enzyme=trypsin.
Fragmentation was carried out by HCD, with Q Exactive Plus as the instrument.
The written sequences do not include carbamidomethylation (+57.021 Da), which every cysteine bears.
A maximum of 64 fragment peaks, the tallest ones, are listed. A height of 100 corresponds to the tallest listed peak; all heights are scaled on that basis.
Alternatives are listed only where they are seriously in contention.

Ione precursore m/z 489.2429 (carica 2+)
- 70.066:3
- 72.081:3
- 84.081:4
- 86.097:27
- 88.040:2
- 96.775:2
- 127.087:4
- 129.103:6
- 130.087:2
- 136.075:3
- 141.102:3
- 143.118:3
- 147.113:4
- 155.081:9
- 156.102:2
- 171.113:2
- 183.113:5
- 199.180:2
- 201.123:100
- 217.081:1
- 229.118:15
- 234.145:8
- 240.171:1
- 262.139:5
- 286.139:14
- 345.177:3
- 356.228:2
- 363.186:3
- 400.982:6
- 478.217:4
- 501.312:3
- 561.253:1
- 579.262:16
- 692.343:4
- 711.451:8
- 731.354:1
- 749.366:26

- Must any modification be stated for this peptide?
  The answer is no.

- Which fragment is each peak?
  y1 +K (147.113); y2 +S (234.145); y3 +E (363.186); y4 +D (478.217); y5 +T (579.262); y6 +L (692.343); y7 +G (749.366); b2 +DL (229.118); b3 +G (286.139); y1-H2O (129.103); y1-NH3 (130.087); y3-H2O (345.177); y5-H2O (561.253); y7-H2O (731.354); a1 (88.040); a2 (201.123); internal-LG-CO (143.118); internal-LG (171.113); internal-TD (217.081); imm K-NH3 (84.081); imm L/I (86.097)

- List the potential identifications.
  DLGLTDESK
Posterior probability: 0.99

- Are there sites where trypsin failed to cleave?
  None present.

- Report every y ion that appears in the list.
  y1, y2, y3, y4, y5, y6 and y7.